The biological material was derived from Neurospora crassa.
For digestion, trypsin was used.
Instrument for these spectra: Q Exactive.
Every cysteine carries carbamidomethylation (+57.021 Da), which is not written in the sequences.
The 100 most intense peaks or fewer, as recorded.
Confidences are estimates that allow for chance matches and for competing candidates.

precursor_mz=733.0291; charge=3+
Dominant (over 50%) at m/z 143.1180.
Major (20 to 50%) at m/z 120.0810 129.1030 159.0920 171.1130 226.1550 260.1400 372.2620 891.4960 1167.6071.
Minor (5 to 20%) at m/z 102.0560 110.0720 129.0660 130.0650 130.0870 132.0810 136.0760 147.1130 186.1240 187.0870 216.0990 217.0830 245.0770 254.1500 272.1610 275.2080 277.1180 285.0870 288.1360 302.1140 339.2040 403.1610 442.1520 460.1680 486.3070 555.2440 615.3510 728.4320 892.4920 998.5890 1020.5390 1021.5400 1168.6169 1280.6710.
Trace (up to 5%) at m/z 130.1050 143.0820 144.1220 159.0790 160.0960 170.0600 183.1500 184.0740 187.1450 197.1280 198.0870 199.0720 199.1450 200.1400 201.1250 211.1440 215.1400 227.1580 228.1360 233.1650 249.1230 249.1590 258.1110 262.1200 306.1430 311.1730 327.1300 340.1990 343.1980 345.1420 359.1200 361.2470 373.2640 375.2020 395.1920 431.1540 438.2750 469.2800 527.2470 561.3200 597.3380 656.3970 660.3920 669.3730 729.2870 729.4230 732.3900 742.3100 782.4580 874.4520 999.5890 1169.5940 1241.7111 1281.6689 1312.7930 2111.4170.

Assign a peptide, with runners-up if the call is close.
GITWDENTLFEYLENPKK (0.99)

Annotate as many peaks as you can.
102.0560,imm(E)
120.0810,imm(F)
129.1030,y1-H2O
130.0870,y1-NH3
130.1050,y1-H2O 13C
136.0760,imm(Y)
143.1180,a2
144.1220,a2 13C
147.1130,y1
159.0920,imm(W)
160.0960,imm(W) 13C
171.1130,b2
187.1450,internal IT-CO
197.1280,internal IT-H2O
198.0870,internal NT-H2O
215.1400,internal IT
216.0990,internal NT
217.0830,internal DE-CO
226.1550,internal PK
227.1580,internal PK 13C
245.0770,internal DE
249.1230,internal FE-CO
254.1500,b3-H2O
260.1400,internal TW-CO
272.1610,b3
275.2080,y2
277.1180,internal FE
288.1360,internal TW
302.1140,internal WD
327.1300,internal ENT-H2O
340.1990,internal NPK
345.1420,internal ENT
359.1200,internal DEN
372.2620,y3
373.2640,y3 13C
403.1610,internal TWD
431.1540,internal WDE
460.1680,internal DENT
469.2800,y4-NH3
486.3070,y4
597.3380,y5-H2O
615.3510,y5
728.4320,y6
891.4960,y7
892.4920,y7 13C
1020.5390,y8
1021.5400,y8 13C
1167.6071,y9
1168.6169,y9 13C